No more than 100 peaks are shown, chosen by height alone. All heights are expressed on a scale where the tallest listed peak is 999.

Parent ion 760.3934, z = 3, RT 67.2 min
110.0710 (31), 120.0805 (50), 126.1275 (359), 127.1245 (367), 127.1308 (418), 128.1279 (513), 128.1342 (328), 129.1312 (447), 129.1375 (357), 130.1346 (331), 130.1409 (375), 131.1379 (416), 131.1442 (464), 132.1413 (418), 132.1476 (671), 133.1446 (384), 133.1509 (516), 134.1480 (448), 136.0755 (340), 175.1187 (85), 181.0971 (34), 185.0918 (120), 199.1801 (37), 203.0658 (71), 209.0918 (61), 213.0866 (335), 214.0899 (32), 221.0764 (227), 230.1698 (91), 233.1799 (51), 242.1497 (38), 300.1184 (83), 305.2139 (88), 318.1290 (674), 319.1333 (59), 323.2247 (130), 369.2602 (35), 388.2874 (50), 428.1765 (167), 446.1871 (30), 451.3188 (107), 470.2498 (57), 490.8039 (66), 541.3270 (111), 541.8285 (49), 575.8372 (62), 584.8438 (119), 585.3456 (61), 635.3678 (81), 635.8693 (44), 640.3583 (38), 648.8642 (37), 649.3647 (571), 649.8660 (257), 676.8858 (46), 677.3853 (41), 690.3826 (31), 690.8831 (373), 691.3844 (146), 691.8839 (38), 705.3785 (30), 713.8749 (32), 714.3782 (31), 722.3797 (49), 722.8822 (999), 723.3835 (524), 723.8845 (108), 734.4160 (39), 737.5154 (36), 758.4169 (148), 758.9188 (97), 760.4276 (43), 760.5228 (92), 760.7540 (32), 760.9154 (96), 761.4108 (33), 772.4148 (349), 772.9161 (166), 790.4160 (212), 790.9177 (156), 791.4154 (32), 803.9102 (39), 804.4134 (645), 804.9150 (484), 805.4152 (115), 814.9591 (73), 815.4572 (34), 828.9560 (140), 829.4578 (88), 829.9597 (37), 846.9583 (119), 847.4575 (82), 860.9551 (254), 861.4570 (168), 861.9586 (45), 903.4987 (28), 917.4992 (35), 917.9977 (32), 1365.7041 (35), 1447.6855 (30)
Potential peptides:
1. [TMTpro]-K[TMTpro]GGETSEM[Oxidation]YLIQPDS: 99%
Modifications: a TMTpro tag on the N-terminus, a TMTpro tag on K1 and oxidation on M8
Molecular formula: C86[13C]14H161N19[15N]4O34S
Calculated mass: 2278.1648 Da
Bond coverage: 11 of 14
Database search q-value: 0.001
Protein match: Fibrinogen beta chain (FGB, P02675)
Location: 247-261
Termini: one end was not made by the enzyme
Stretches of unproven order: G2-E4, D14-S15
Peak labels: y2+ 221.0764, y3+ 318.1290, y4+ 446.1871, b1+ 737.5154, b1++ 369.2602, b4++ 490.8039, b5++ 541.3270, b6++ 584.8438, b7++ 649.3647, b8++ 722.8822, b9++ 804.4134, b10++ 860.9551, b11++ 917.4992, y2-H2O+ 203.0658, y3-H2O+ 300.1184, y4-H2O+ 428.1765, b6-H2O++ 575.8372, b7-H2O++ 640.3583, b8-H2O++ 713.8749, int(PD-CO) 185.0918, int(PD) 213.0866, int(IQ) 242.1497, immonium Y 136.0755, tag ion 305.2139, reporter 126.1275, reporter 127.1245, reporter 127.1308, reporter 128.1279, reporter 128.1342, reporter 129.1312, reporter 129.1375, reporter 130.1346, reporter 130.1409, reporter 131.1379, reporter 131.1442, reporter 132.1413, reporter 132.1476, reporter 133.1446, reporter 133.1509, reporter 134.1480, int(PD) 13C 214.0899, y3+ 13C 319.1333, b5++ 13C 541.8285, b6++ 13C 585.3456, b7++ 13C 649.8660, b8-H2O++ 13C 714.3782, b8++ 13C 723.3835, b8++ 13C2 723.8845, b9++ 13C 804.9150, b9++ 13C2 805.4152, b10++ 13C 861.4570, b10++ 13C2 861.9586, b11++ 13C 917.9977

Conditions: The sample was prepared from Homo sapiens. Protease for the digest: trypsin. The measurements used Orbitrap Exploris 480 as the mass spectrometer and HCD for fragmentation.